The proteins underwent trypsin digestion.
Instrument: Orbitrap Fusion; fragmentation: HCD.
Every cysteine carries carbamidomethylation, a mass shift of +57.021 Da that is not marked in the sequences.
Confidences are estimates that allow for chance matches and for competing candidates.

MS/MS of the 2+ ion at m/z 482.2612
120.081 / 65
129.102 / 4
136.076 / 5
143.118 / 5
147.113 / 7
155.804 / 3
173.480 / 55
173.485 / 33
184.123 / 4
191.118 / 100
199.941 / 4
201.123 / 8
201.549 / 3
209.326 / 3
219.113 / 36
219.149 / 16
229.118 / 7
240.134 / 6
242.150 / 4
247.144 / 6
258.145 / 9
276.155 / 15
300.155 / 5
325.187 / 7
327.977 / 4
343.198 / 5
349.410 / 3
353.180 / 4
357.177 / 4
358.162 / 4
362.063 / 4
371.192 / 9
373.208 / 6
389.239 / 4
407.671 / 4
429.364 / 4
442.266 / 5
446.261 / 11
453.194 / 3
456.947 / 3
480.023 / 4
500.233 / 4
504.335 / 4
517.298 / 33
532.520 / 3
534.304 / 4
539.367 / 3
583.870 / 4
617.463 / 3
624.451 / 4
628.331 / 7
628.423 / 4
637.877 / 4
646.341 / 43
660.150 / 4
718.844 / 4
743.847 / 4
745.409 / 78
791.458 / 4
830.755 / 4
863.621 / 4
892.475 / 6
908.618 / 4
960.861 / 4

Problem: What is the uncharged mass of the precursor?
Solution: 962.508 Da [(m/z − 1.00728) × 2].

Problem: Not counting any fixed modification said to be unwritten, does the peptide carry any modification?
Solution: No, none.

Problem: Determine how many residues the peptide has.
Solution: 9 residues long.

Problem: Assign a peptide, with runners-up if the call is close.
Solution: AFVEAGIEK
Confidence: almost certain

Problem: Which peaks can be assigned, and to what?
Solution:
ion	m/z
y1	147.11
y2	276.16
y3	389.24
y4	446.26
y5	517.30
y6	646.34
y7	745.41
y7++	373.21
y8	892.48
b2	219.11
y1-H2O	129.10
y2-H2O	258.15
y6-H2O	628.33
a2	191.12
int VE-CO	201.12
int FV-CO	219.15
int VE	229.12
int AGI	242.15
int FV	247.14
int VEA	300.16
int VEAG	357.18
int EAGI	371.19
F immonium	120.08